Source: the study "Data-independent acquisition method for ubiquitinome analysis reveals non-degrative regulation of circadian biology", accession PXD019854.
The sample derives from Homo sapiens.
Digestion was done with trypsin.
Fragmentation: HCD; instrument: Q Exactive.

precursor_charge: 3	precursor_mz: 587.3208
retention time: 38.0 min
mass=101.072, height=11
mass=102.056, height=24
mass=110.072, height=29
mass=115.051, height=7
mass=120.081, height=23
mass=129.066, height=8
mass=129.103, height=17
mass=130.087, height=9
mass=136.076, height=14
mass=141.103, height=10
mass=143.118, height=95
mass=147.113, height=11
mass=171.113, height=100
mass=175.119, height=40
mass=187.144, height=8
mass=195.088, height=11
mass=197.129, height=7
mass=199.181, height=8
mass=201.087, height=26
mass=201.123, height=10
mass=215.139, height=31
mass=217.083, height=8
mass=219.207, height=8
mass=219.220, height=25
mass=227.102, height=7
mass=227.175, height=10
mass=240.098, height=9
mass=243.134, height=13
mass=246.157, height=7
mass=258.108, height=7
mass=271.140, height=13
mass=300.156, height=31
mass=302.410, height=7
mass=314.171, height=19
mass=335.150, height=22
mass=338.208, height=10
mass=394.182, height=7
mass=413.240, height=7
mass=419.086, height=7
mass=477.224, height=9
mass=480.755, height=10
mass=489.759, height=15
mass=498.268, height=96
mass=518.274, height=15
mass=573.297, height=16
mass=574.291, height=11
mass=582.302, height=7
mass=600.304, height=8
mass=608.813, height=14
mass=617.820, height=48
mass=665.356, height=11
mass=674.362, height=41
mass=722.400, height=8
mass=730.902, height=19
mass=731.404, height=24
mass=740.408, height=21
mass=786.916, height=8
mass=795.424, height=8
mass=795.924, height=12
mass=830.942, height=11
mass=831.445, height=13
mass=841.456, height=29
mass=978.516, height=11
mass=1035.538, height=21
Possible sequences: {"VAELLAQGHTK(+114.04)PPER": "99%"}
Mods: a diglycine remnant of ubiquitin on K11
Chemical formula: C76H126N24O24
Theoretical neutral mass: 1758.9377 Da
Precursor mass error: +1.6 ppm
Matched intensity: 77%
Cleavages seen: 12 of 14
Protein match: F-box/WD repeat-containing protein 5 (FBXW5, Q969U6)
Residues: 327-341
Species: Homo sapiens
Stretches of unproven order: P12-E14
Identified fragments:
101.07,immonium Q
102.06,immonium E
110.07,immonium H
143.12,a2
171.11,b2
175.12,y1
195.09,internal-GH
199.18,internal-LL-CO
201.09,internal-AE
215.14,internal-EL-CO
227.10,internal-PE
227.18,internal-LL
243.13,internal-EL
300.16,b3
314.17,internal-AEL
394.18,internal-AQGH
413.24,b4
480.76,y7-H2O++
489.76,y7++
498.27,y4
518.27,y8++
573.30,y9-H2O++
582.30,y9++
608.81,y10-H2O++
617.82,y10++
665.36,y11-H2O++
674.36,y11++
722.40,y5-H2O
730.90,y12++
731.40,y12++ iso1
740.41,y5
786.92,y13-NH3++
795.42,y13++
795.92,y13++ iso1
830.94,y14++
831.45,y14++ iso1
841.46,y6
978.52,y7
1035.54,y8